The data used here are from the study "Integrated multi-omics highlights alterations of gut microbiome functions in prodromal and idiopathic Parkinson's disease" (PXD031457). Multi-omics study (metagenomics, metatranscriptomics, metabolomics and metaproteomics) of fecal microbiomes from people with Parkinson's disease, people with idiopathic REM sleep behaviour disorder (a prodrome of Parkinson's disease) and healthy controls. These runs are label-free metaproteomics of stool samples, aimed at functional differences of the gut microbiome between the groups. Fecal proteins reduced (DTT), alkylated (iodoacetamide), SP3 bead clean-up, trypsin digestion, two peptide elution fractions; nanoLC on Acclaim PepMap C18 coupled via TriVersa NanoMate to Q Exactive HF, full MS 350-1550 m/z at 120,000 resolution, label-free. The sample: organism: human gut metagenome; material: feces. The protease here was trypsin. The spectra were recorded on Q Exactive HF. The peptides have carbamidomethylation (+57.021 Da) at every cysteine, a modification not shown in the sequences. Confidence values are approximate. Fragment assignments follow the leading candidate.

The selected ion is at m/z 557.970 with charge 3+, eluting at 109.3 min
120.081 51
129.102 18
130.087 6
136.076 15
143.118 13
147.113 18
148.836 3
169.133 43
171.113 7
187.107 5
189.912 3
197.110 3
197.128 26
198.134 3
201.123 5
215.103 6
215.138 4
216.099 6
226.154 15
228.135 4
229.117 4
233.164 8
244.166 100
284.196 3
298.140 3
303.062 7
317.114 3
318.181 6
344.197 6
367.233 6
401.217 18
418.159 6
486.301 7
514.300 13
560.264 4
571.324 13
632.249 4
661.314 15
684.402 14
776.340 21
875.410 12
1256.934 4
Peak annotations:
immonium F 120.081
y1-18 129.102
y1-17 130.087
a2 143.118
y1 147.113
int(PV-28) 169.133
b2 171.113
int(PV) 197.128
int(PV) 13C 198.134
y4-17(2+) 215.103
int(TN) 216.099
y2-18 226.154
y2 244.166
b3 284.196
int(NSD) 317.114
int(FGI) 318.181
int(PVF) 344.197
int(GIPV) 367.233
int(PVFG) 401.217
int(DTNS) 418.159
int(PVFGI) 514.300
y5 560.264
y6 661.314
b7 684.402
y7 776.340
y8 875.410
Call: LGIPVFGIVDTNSDPK (very high)
PTMs: none | Monoisotopic mass: 1670.8879 Da | Share of listed intensity explained: 83% | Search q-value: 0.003 | Neutral mass: 1670.888 Da | Order not shown by the fragments: L1-G2, P4-G7, N12-D14